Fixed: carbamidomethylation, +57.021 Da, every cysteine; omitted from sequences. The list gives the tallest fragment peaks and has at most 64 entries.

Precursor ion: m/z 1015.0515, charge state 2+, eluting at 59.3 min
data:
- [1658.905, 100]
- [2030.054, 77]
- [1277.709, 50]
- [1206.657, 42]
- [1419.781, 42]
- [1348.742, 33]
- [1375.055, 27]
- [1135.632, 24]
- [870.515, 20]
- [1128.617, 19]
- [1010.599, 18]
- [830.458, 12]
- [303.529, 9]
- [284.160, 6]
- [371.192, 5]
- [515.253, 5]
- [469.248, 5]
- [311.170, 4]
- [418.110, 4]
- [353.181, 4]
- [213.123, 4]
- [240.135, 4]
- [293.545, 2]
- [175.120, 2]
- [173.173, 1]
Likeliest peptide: [+27.9949]-LAASPAAAAAAAGHGAVVQLQR [0.35]; alternatively something else [0.65]
Precursor neutral mass: 2028.088 Da
Fragment annotation: 1658.905 y18 | 1277.709 y13 | 1419.781 y15 | 1348.742 y14 | 1135.632 y11 | 870.515 y8 | 284.160 b3 | 371.192 b4 | 311.170 internal-PAAA | 353.181 b4-H2O | 213.123 b2 | 240.135 internal-PAA | 175.120 y1

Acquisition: Origin (species): Chlamydomonas reinhardtii. Experimental condition: material: cells, membrane-enriched pellet; treatment: control (UV-B blocked); time: 16 h; medium: High Salt Medium. Enzyme used for proteolysis: trypsin. Instrument | Q Exactive HF.